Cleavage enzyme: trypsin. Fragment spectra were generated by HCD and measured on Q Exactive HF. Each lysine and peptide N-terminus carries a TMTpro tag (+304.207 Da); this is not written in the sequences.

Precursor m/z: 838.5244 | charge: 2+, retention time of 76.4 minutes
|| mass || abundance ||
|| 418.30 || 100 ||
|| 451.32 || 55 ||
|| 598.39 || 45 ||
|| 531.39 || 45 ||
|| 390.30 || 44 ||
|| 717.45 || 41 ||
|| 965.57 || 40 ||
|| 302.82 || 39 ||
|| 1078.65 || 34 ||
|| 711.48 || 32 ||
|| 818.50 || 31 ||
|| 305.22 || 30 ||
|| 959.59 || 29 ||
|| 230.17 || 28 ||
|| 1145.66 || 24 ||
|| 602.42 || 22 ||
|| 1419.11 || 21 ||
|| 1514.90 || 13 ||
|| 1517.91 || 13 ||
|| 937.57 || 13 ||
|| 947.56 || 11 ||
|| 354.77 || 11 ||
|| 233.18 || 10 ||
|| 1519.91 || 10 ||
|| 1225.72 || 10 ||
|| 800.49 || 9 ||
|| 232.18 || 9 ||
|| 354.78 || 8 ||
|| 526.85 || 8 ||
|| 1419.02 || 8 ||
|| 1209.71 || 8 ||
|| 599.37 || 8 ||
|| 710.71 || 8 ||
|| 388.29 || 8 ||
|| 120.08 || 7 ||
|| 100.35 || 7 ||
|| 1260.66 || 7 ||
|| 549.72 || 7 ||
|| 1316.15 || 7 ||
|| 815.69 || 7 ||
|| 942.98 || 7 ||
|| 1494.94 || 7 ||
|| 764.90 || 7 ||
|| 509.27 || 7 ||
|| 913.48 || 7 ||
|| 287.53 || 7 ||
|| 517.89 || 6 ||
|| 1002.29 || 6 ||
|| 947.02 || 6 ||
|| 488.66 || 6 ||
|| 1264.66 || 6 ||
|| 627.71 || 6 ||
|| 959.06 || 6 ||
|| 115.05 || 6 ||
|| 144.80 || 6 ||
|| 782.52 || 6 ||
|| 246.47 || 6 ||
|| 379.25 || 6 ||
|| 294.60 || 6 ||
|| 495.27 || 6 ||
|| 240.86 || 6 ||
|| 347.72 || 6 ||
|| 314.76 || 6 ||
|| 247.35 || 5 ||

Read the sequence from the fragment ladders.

In neutral form, the 2+ precursor at m/z 838.5244 has a mass of 1675.034 Da.

y series, C-terminal residue first, counted from water plus a proton (19.018):
y1 451.32: +432.30 = K(+304.21)
y2 598.39: +147.07 = F
y3 711.48: +113.09 = L/I
y5 959.59: +248.11 = possibly F + T
y 1145.66: +186.07 = possibly W, or A + D, or E + G
Remainder from the last y ion to MH+: 530.38 = maybe L/I + L/I, after taking off the terminal +304.21

For the b series, read from the N-terminus and start from a proton (1.007):
b1 418.30: +417.29 = L/I with the terminal +304.21
b2 531.39: +113.09 = L/I
b3 602.42: +71.03 = A
b4 717.45: +115.03 = D
b5 818.50: +101.05 = T
b6 965.57: +147.07 = F
b7 1078.65: +113.08 = L/I
b8 1225.72: +147.07 = F
From: last b ion; to: whole peptide (MH+ - H2O); difference: 432.31 = K(+304.21)

IIADTFLFK, calculated mass 1675.021 Da, is the peptide that was matched. Telling L from I takes more than these masses.

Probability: 0.99
Peak assignments: 451.32 [y1] | 598.39 [y2] | 711.48 [y3] | 959.59 [y5] | 1145.66 [y7] | 418.30 [b1] | 531.39 [b2] | 602.42 [b3] | 717.45 [b4] | 818.50 [b5] | 965.57 [b6] | 1078.65 [b7] | 1225.72 [b8] | 800.49 [b5-H2O] | 947.56 [b6-H2O] | 390.30 [a1] | 937.57 [a6] | 120.08 [imm. F] | 305.22 [tag ion]